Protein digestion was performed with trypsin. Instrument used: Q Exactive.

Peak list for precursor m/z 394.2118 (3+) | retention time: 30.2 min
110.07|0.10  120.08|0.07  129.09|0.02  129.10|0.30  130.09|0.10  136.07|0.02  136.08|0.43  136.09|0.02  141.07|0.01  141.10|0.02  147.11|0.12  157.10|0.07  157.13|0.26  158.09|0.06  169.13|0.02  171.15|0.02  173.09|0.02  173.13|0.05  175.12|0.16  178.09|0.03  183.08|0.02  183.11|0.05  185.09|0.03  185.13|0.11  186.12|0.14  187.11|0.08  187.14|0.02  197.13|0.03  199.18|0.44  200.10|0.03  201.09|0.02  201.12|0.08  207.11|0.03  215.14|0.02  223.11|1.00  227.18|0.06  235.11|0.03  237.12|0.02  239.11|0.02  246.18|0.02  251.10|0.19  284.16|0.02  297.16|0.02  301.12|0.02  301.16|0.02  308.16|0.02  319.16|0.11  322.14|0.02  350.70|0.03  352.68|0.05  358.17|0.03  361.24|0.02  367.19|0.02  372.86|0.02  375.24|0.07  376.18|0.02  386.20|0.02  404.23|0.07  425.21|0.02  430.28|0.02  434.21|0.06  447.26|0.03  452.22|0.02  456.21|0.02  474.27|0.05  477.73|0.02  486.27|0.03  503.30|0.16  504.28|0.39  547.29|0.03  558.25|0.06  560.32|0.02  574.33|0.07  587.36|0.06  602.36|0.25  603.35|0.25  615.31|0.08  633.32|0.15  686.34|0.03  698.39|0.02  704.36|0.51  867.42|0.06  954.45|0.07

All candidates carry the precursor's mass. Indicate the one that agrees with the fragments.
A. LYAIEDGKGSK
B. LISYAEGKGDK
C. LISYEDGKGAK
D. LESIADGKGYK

B = LISYAEGKGDK. Matching b and y ions: 1 for A, 12 for B, 8 for C and 3 for D.

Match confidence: very high, 99%
Interpreted peaks:
- y(1)-18, 129.10
- y(1)-17, 130.09
- imm(Y), 136.08
- y(1), 147.11
- a(2), 199.18
- b(2), 227.18
- y(6)-18(2+), 308.16
- y(3), 319.16
- int. SYA, 322.14
- y(7)(2+), 352.68
- int. GKGD, 358.17
- int. AEGK, 386.20
- y(8)(2+), 434.21
- y(4), 447.26
- y(9)(2+), 477.73
- y(5)-18, 486.27
- y(5), 504.28
- y(6)-18, 615.31
- y(6), 633.32
- y(7)-18, 686.34
- y(7), 704.36
- y(8), 867.42
- y(9), 954.45